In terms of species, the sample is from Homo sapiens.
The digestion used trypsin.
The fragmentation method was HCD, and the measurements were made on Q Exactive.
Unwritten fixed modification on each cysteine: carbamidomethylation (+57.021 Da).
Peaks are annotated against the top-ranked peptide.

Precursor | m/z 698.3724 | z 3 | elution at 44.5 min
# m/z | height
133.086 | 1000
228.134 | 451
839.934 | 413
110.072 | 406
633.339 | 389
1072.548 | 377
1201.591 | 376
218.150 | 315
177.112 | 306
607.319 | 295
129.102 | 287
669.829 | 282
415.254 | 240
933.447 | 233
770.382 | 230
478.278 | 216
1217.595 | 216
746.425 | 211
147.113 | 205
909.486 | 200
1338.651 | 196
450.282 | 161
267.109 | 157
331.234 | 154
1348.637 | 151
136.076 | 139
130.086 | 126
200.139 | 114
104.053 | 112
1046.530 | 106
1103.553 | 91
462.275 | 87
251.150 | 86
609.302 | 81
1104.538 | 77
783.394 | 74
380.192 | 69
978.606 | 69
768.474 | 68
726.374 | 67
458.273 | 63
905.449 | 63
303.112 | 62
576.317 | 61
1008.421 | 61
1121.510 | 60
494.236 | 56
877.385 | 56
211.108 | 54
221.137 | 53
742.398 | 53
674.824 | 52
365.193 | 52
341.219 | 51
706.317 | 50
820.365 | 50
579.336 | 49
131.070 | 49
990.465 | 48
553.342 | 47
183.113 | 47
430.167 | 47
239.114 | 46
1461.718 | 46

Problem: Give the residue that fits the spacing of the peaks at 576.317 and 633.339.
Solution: The observed gap, 57.022, agrees with the residue mass of glycine (G), 57.021.

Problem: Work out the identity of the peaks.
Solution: 147.11 y(1) +K, 218.15 y(2) +A, 331.23 y(3) +L, 462.28 y(4) +M, 576.32 y(5) +N, 633.34 y(6) +G, 746.43 y(7) +L, 909.49 y(8) +Y, 1072.55 y(9) +Y, 1201.59 y(10) +E, 1338.65 y(11) +H, 669.83 y(11)²⁺, 726.37 y(12)²⁺ +I, 783.39 y(13)²⁺ +N, 839.93 y(14)²⁺ +I, 129.10 y(1)-H2O, 130.09 y(1)-NH3, 200.14 y(2)-H2O, 228.13 internal-IN, 239.11 internal-HE-CO, 251.15 internal-IH, 267.11 internal-HE, 303.11 internal-GNM, 341.22 internal-INI, 365.19 internal-NIH, 380.19 internal-IHE, 478.28 internal-INIH, 494.24 internal-NIHE, 104.05 M immonium, 110.07 H immonium, 136.08 Y immonium

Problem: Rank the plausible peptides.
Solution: TGQKINIHEYYLGNMLAK (confidence 90%)